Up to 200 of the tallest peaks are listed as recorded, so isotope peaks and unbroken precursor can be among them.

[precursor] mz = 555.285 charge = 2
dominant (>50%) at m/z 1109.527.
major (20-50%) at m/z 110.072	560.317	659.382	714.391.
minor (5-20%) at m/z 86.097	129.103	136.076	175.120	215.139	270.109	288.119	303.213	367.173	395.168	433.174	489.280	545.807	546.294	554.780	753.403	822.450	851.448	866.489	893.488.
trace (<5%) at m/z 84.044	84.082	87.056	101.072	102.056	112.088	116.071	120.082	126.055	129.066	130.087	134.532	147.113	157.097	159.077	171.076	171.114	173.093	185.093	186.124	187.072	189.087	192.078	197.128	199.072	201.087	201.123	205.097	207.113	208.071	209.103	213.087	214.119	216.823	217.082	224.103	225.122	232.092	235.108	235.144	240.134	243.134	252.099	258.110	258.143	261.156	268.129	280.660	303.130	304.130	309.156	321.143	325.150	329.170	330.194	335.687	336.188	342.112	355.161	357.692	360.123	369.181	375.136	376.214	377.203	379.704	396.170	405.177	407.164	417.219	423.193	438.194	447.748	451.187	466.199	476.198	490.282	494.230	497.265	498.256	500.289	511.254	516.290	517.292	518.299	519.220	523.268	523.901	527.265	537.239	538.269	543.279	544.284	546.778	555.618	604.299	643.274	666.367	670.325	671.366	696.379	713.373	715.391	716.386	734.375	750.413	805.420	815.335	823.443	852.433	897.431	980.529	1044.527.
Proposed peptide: ESAYVAGEKR [99%]
Molecular formula: C47H76N14O17
Backbone bonds with an ion: 8 of 9
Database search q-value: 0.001
Protein match: NSFL1 cofactor p47 (NSFL1C, Q9UNZ2)
Residues: 164-173
Species: Homo sapiens
Neutral mass: 1108.555 Da
Fragment annotation: {"84.04": "imm(E-H2O)", "84.08": "imm(K-NH3)", "102.06": "a1", "112.09": "imm(R-NH3)", "136.08": "imm(Y)", "175.12": "y1", "189.09": "a2", "199.07": "b2-H2O", "217.08": "b2", "258.11": "internal-AGE", "270.11": "b3-H2O", "280.66": "y5++", "288.12": "b3", "303.21": "y2", "330.19": "y6++", "433.17": "b4-H2O", "451.19": "b4", "489.28": "y4", "490.28": "y4 iso1", "546.78": "parent-NH3++", "560.32": "y5", "659.38": "y6", "805.42": "y7-NH3", "822.45": "y7", "893.49": "y8", "980.53": "y9"}

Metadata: This sample is of Homo sapiens origin. Undigested sample; no protease applied. The experiment used orbitrap as its mass spectrometer.